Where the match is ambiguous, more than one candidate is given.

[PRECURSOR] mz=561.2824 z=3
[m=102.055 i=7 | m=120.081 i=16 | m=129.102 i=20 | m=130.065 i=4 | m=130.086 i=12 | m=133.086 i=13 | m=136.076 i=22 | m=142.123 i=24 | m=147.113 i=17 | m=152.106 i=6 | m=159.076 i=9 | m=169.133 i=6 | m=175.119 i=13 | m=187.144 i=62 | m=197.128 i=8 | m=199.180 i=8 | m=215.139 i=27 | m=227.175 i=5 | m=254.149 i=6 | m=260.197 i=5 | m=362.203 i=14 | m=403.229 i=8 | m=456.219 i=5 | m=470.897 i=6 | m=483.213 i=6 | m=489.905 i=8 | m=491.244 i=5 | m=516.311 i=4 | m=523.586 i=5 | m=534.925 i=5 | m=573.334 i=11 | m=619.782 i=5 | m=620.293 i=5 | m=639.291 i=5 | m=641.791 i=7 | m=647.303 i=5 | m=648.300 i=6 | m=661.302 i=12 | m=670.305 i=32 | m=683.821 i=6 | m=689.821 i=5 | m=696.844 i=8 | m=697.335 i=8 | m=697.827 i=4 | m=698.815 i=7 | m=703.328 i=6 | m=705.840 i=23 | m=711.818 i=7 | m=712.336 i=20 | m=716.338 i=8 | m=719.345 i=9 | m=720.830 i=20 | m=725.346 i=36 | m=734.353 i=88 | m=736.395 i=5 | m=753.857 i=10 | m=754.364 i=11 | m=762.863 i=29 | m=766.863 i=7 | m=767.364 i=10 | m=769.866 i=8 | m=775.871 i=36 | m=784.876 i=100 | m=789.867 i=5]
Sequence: ITGPGSVSVELLEGGTK, carrying a calcium ion in place of two protons (+37.947 Da) at an undetermined site
P(correct): 0.40
Measured neutral mass: 1680.825 Da
Annotated peaks: [(147.11, "y(1)"), (362.20, "y(4)"), (491.24, "y(5)"), (705.84, "y(14)^2+"), (470.90, "y(14)^3+"), (734.35, "y(15)^2+"), (489.91, "y(15)^3+"), (784.88, "y(16)^2+"), (523.59, "y(16)^3+"), (215.14, "b(2)"), (129.10, "y(1)-H2O"), (130.09, "y(1)-NH3"), (620.29, "y(12)-NH3^2+"), (697.34, "y(14)-NH3^2+"), (725.35, "y(15)-H2O^2+"), (775.87, "y(16)-H2O^2+"), (197.13, "b(2)-H2O"), (254.15, "b(3)-H2O"), (187.14, "a(2)"), (159.08, "TG internal"), (199.18, "LL-CO internal"), (227.18, "LL internal"), (102.06, "imm E")]

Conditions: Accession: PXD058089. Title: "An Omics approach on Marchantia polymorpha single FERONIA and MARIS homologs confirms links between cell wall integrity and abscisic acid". Species sampled: Marchantia polymorpha. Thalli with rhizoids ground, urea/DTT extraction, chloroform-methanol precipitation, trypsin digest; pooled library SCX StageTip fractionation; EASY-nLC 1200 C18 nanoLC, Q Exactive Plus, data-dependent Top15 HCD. Sample conditions: run type: fraction series; material: thallus with rhizoids; pooled conditions: Tak-1, Tak-2, Mpfer-1, Mpmri-1; extract: strong cation exchange fractionation; fraction: SCX fraction 6. Digest: trypsin. The fragmentation method was HCD, and the measurements were made on Q Exactive Plus.